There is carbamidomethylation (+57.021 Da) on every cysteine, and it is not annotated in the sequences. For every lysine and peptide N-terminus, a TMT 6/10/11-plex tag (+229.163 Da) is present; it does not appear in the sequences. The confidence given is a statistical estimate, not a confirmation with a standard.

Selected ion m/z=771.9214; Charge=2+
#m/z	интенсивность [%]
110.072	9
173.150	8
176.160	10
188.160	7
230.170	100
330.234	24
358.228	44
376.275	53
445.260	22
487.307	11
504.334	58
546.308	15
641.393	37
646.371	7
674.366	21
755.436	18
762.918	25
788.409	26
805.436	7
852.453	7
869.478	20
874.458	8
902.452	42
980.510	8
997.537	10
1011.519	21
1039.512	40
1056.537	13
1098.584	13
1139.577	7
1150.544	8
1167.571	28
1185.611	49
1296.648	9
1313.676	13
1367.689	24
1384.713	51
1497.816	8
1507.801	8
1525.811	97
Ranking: {"QSTQNNHQK": "99%"}
Monoisotopic mass: 1541.8316 Da
Error: -2.2 ppm
Bonds covered: 8 of 8
Protein: Translation initiation factor IF-2 (infB, P65133)
Protein positions: 60-68
Organism: Staphylococcus aureus
Observed mass: 1541.828 Da
Order not shown by the fragments: none
Peak labels: 110.07 (imm H); 230.17 (intact tag); 330.23 (a1); 358.23 (b1); 376.28 (y1); 445.26 (b2); 487.31 (y2-NH3); 504.33 (y2); 546.31 (b3); 641.39 (y3); 646.37 (a4); 674.37 (b4); 755.44 (y4); 762.92 (p-H2O++); 788.41 (b5); 852.45 (y5-NH3); 869.48 (y5); 874.46 (a6); 902.45 (b6); 980.51 (y6-NH3); 997.54 (y6); 1011.52 (a7); 1039.51 (b7); 1098.58 (y7); 1139.58 (a8); 1150.54 (b8-NH3); 1167.57 (b8); 1185.61 (y8)

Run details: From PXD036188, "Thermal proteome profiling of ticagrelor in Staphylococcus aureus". Organism: Staphylococcus aureus. Recorded for this sample: tmt mix: ticagrelor doses and temperatures (2D thermal proteome profiling). The digesting enzyme was trypsin. Tandem mass spectra were obtained on Q Exactive.